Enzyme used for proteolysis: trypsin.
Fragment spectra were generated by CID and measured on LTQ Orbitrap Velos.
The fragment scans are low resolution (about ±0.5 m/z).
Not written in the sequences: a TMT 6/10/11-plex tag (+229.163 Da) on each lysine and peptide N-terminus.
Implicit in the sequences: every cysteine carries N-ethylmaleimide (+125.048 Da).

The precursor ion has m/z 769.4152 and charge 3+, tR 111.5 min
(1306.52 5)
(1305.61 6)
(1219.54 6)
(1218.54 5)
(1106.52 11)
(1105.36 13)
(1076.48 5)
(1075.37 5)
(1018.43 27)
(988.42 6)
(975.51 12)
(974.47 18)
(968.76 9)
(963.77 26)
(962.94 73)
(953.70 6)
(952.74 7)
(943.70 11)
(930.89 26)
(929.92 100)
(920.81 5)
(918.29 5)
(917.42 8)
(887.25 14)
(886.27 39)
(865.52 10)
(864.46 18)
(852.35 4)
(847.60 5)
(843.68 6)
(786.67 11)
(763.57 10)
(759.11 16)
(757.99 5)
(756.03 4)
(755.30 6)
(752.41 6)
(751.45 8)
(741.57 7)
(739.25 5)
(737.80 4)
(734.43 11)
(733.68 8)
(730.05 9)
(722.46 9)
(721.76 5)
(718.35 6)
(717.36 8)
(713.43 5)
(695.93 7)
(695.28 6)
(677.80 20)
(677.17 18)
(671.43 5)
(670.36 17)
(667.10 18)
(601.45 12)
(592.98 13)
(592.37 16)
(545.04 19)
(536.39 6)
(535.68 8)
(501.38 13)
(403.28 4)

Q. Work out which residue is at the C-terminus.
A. Arginine, symbol R.

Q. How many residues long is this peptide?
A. The peptide has 19 residues.

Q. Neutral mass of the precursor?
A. The value is 2305.224 Da, the product of (m/z − 1.00728) and 3.

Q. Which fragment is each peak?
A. 403.28: y3 +MPR | 717.36: y6 +NSI | 917.42: y8 +SI | 974.47: y9 +G | 1105.36: y10 +M | 1218.54: y11 +L | 1305.61: y12 +S | 721.76: y13²⁺ +H | 988.42: y18²⁺ | 751.45: b5 | 864.46: b6 +I | 501.38: b7²⁺ +H | 667.10: b10²⁺ +SLM | 695.28: b11²⁺ +G | 852.35: b14²⁺ +SIN | 952.74: b16²⁺ +SI | 1018.43: b17²⁺ +M | 592.37: b9-H2O²⁺ | 730.05: b12-H2O²⁺ | 786.67: b13-H2O²⁺ | 943.70: b16-H2O²⁺ | 763.57: prec-H2O³⁺ | 865.52: b6 isotope | 918.29: y8 isotope | 975.51: y9 isotope | 1106.52: y10 isotope | 1306.52: y12 isotope

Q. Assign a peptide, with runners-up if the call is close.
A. TTGYVIHSLMGSINSIMPR
Est. probability: 99%

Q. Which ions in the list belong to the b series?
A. b5, b6, b7, b10, b11, b14, b16 and b17.

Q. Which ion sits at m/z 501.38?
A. The peak at m/z 501.38 comes from b7²⁺, that is, the first 7 residues (TTGYVIH), charge 2+.

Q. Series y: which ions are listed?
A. y3, y6, y8, y9, y10, y11, y12, y13 and y18.